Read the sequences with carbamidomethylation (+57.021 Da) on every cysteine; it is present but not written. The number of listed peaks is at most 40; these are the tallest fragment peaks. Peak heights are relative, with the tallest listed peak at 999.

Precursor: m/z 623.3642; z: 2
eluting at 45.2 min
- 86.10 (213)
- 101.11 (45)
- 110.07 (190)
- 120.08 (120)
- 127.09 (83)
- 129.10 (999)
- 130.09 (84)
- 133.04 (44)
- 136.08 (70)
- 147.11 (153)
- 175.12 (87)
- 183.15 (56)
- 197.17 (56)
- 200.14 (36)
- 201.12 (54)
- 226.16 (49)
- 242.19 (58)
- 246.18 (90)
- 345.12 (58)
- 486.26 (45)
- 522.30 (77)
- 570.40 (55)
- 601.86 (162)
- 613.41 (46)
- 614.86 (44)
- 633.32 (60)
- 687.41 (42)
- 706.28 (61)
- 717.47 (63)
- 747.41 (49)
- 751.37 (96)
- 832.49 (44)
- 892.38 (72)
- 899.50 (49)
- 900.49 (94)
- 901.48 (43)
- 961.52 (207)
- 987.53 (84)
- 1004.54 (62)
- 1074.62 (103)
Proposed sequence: KLEDFPK[Carbamyl]VVK
Confidence in the match: 55%
Also possible: K[Carbamyl]LEDFPKVVK [35%]
Neutral mass: 1244.714 Da
Peaks accounted for under the best match: 129.10 is y1-H2O; 86.10 is immonium L/I; 147.11 is y1; 120.08 is immonium F; 246.18 is y2; 987.53 is y8-NH3; 130.09 is y1-NH3; 1004.54 is y8; 633.32 is b5; 242.19 is b2; 613.41 is y5; 101.11 is a1; 486.26 is b4; 614.86 is prec-NH3(2+); 901.48 is b7

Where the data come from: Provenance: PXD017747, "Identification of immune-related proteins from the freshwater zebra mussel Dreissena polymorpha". The sample comes from Dreissena polymorpha. The sample was digested using trypsin. The mass spectrometer was Q Exactive HF.